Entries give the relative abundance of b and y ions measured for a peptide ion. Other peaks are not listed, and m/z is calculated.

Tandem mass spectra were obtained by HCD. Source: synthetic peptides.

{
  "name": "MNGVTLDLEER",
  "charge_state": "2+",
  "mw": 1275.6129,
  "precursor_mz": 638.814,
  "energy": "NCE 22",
  "x": [175.119,246.091,303.112,304.162,402.181,433.204,438.227,503.228,516.272,546.288,573.293,616.312,661.315,731.339,774.399,844.423,875.447,973.466,974.515,1031.537,1102.509,1145.580],
  "relInt": [3,21,20,6,24,6,2,4,1,8,6,4,24,2,21,2,100,1,8,35,1,7],
  "ion": ["y1","b2","b3","y2","b4","y3","y7^2","b5","y9^2","y4","y10^2","b6","y5","b7","y6","b8","y7","b9","y8","y9","b10","y10"]
}

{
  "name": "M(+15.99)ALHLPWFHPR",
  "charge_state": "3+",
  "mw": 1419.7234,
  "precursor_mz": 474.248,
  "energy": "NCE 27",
  "x": [175.119,205.119,219.080,235.115,272.172,278.653,291.657,332.164,340.183,371.693,409.231,420.219,433.223,469.223,476.761,506.757,545.291,556.299,575.287,582.307,601.833,637.351,679.360,742.378,839.431,865.439,952.515,1012.507],
  "relInt": [12,23,22,3,73,14,4,19,4,5,82,100,9,39,32,3,38,89,6,41,18,14,8,29,87,15,11,9],
  "ion": ["y1","y3^2","b2","b4^2","y2","y4^2","b5^2","b3","b6^2","y5^2","y3","y6^2","b7^2","b4","y7^2","b8^2","y8^2","y4","b9^2","b5","y9^2","y10^2","b6","y5","y6","b7","y7","b8"]
}

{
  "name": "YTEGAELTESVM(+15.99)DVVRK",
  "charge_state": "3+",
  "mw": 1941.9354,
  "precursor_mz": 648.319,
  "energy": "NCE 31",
  "x": [147.113,265.118,303.214,475.260,501.351,590.306,646.848,711.369,763.413,775.398,839.919,890.443,949.514,1179.604],
  "relInt": [72,31,13,12,18,15,17,26,20,62,100,48,15,35],
  "ion": ["y1","b2","y2","y8^2","y4","y10^2","y11^2","y12^2","y6","y14^2","y15^2","y16^2","y8","y10"]
}

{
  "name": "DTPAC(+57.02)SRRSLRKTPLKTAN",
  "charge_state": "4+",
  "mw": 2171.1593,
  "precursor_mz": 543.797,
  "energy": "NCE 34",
  "x": [133.061,204.098,217.082,305.146,322.192,372.716,433.241,434.223,462.284,472.722,476.921,542.955,580.649,596.672,620.351,623.348,643.377,650.831,652.702,657.030,680.709,686.385,870.470],
  "relInt": [100,19,30,3,2,1,3,6,2,2,4,4,8,2,5,49,10,2,62,21,40,4,1],
  "ion": ["y1","y2","b2","y3","y6^2","y7^2","y4","b11^3","y12^3","b8^2","b12^3","b14^3","b15^3","y15^3","y16^3","b16^3","y6","b11^2","y17^3","b17^3","b18^3","y18^3","b15^2"]
}

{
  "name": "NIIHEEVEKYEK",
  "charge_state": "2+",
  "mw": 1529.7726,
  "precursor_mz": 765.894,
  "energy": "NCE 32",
  "x": [147.113,228.134,276.155,341.218,439.219,478.277,567.314,595.788,607.320,628.320,652.330,692.841,696.356,708.872,736.362,795.425,835.431,924.467,964.473,1053.510,1092.568,1190.569,1303.653,1384.674],
  "relInt": [17,93,19,23,30,25,21,100,17,9,72,9,14,9,18,15,16,26,25,60,10,80,30,5],
  "ion": ["y1","b2","y2","b3","y3","b4","y4","y9^2","b5","b10^2","y10^2","b11^2","y5","y11^2","b6","y6","b7","y7","b8","y8","b9","y9","y10","b11"]
}

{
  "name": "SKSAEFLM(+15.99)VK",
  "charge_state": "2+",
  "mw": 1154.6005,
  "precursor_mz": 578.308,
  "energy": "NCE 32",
  "x": [147.113,216.134,246.181,303.166,325.661,374.203,382.203,393.217,427.228,455.721,470.744,503.246,506.301,534.792,650.314,653.369,763.398,782.412,853.449,910.434,940.481,1009.502,1068.576],
  "relInt": [12,100,11,19,1,6,1,24,1,2,1,4,14,18,3,20,4,15,23,3,84,1,1],
  "ion": ["y1","b2","y2","b3","b6^2","b4","b7^2","y3","y7^2","b8^2","y8^2","b5","y4","y9^2","b6","y5","b7","y6","y7","b8","y8","b9","y9"]
}

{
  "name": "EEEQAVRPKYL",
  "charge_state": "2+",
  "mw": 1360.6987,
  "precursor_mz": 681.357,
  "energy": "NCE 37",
  "x": [132.102,259.092,295.165,388.135,423.260,516.194,520.313,587.231,615.809,676.414,775.482,842.400,846.520,974.578,1067.548,1103.621,1232.663],
  "relInt": [5,39,26,9,5,4,20,7,5,48,57,15,100,66,26,58,5],
  "ion": ["y1","b2","y2","b3","y3","b4","y4","b5","b10^2","y5","y6","b7","y7","y8","b9","y9","y10"]
}

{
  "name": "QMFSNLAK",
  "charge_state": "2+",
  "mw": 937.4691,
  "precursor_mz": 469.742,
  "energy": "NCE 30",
  "x": [147.113,218.150,260.106,331.234,340.192,445.277,532.309,679.377,792.371,810.418],
  "relInt": [33,33,6,12,18,22,81,100,1,14],
  "ion": ["y1","y2","b2","y3","y6^2","y4","y5","y6","b7","y7"]
}